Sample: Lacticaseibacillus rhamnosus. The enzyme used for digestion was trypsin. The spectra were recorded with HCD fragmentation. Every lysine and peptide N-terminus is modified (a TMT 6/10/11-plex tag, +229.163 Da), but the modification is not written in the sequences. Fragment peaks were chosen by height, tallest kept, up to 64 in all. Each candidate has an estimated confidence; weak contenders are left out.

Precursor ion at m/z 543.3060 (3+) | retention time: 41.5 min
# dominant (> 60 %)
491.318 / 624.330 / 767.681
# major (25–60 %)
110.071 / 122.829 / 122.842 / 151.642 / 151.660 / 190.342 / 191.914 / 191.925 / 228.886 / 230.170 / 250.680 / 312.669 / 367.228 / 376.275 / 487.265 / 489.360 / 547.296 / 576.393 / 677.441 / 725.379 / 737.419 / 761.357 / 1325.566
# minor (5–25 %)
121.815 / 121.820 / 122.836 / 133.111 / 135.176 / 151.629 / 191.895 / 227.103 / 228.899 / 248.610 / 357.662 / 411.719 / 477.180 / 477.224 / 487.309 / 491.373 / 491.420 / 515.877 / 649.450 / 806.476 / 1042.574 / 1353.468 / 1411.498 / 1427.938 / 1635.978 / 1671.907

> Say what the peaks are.
y(1) = 376.28, y(2) = 489.36, y(3) = 576.39, y(4) = 677.44, y(5) = 806.48, b(1) = 367.23, b(4) = 624.33, b(4)²⁺ = 312.67, b(5) = 725.38, b(6)²⁺ = 411.72, immonium H = 110.07, cleaved tag = 230.17

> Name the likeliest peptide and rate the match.
HAADTPETSLK
ID confidence: 99%

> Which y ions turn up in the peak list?
y1, y2, y3, y4 and y5.

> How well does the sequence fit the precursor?
Using the theoretical m/z of 543.3067, one obtains an error of -1.3 ppm.

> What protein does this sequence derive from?
Protein GrpE (grpE, A0A179W5A5), residues 19 to 29.